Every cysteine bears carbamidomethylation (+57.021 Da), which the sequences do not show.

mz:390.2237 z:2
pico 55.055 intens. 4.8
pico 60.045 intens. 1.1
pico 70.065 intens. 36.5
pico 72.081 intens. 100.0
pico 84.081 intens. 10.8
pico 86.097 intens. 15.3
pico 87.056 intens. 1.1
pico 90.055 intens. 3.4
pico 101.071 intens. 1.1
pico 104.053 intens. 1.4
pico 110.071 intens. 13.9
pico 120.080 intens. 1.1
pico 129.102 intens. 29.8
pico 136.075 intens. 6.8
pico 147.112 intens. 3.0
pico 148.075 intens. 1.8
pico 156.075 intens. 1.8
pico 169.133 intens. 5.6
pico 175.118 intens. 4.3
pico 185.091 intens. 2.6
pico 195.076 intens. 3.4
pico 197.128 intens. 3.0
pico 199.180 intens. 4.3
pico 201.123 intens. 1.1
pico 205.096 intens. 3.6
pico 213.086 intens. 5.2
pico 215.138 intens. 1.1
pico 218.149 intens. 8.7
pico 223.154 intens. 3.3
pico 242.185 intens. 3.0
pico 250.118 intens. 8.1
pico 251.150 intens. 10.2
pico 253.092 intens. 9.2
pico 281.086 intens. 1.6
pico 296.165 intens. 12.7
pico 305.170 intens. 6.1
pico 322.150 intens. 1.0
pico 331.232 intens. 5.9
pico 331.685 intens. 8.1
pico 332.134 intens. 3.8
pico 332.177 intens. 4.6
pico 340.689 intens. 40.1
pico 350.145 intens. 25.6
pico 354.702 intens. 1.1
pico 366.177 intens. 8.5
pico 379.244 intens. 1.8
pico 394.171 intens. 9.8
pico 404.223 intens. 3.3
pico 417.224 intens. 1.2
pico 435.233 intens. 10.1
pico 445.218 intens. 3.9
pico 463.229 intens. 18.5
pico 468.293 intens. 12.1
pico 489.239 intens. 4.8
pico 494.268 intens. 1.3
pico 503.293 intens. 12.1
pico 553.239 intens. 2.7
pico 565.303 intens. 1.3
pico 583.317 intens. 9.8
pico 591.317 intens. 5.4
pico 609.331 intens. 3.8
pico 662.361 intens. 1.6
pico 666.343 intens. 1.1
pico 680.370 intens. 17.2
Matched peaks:
  90.055 y1
  218.149 y2
  331.232 y3
  468.293 y4
  583.317 y5
  680.370 y6
  340.689 y6(2+)
  197.128 b2
  201.123 y2-NH3
  565.303 y5-H2O
  662.361 y6-H2O
  331.685 y6-H2O(2+)
  332.177 y6-NH3(2+)
  169.133 a2
  185.091 int(PD-CO)
  213.086 int(PD)
  223.154 int(HL-CO)
  242.185 int(LK)
  251.150 int(HL)
  253.092 int(DH)
  350.145 int(PDH)
  366.177 int(DHL)
  379.244 int(HLK)
  463.229 int(PDHL)
  494.268 int(DHLK)
  70.065 immonium P
  72.081 immonium V
  84.081 immonium K-NH3
  86.097 immonium L/I
  110.071 immonium H
Best hit: VPDHLKA
How sure: 99%
Modifications: none; Molecular formula: C35H58N10O10; Precursor error: -1.1 ppm; Matched intensity: 70%; Bonds covered: 6 of 6; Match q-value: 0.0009; Measured neutral mass: 778.433 Da; Residues whose order the peaks leave open: none

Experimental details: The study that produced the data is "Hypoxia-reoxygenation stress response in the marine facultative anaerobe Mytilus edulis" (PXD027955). The sample was sourced from Mytilus edulis. The digesting enzyme was trypsin. The measurements were made on Q Exactive.